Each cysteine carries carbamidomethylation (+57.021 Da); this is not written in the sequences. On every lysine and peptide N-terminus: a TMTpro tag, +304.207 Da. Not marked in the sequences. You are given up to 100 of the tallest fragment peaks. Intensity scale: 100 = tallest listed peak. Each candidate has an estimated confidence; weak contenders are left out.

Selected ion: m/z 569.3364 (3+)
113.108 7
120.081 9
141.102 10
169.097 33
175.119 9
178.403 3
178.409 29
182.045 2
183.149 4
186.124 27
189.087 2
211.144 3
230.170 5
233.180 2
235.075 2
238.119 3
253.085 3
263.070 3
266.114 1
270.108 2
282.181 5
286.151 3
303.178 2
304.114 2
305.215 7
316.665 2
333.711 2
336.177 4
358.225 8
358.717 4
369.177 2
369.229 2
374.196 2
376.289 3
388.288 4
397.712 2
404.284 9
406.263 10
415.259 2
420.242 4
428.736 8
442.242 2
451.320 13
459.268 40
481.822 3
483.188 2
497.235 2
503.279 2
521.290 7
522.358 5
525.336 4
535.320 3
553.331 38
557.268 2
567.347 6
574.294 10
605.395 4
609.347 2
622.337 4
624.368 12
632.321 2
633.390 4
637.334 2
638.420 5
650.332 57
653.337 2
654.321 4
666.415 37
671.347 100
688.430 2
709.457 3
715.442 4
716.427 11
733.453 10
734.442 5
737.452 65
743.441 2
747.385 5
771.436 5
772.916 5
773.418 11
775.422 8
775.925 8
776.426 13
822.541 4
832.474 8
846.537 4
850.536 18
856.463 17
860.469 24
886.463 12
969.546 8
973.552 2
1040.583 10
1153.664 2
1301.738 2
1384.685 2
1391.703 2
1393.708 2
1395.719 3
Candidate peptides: {"DTEPLIQT[-18.0106]AK": "probable"}
Mods: dehydration on T8
Elemental formula: C64[13C]14H130N14[15N]4O23
Mass error: -2.0 ppm
Matched intensity: 21%
Cleavages seen: 9 of 9
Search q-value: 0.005
Protein: T-complex protein 1 subunit epsilon (CCT5, P48643)
Location: 161-170
Species: Homo sapiens
What each peak is: 451.320 [y1] | 522.358 [y2] | 605.395 [y3] | 733.453 [y4] | 846.537 [y5] | 420.242 [b1] | 521.290 [b2] | 650.332 [b3] | 747.385 [b4] | 860.469 [b5] | 973.552 [b6] | 715.442 [y4-H2O] | 716.427 [y4-NH3] | 358.225 [y4-H2O++] | 358.717 [y4-NH3++] | 415.259 [y5-NH3++] | 503.279 [b2-H2O] | 632.321 [b3-H2O] | 622.337 [a3] | 832.474 [a5] | 305.215 [cleaved tag]

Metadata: The sample was prepared from Homo sapiens. The sample: strain: HCT116; material: cell lysate; extract: soluble fraction after 48-58 °C heat gradient; multiplexed treatments: water control, O-acetyl-ADP-ribose, ADP-ribose, nicotinamide, NAD, AMP (1 mM each). Proteolysis: trypsin. Acquisition details: instrument Orbitrap Fusion Lumos, fragmentation HCD.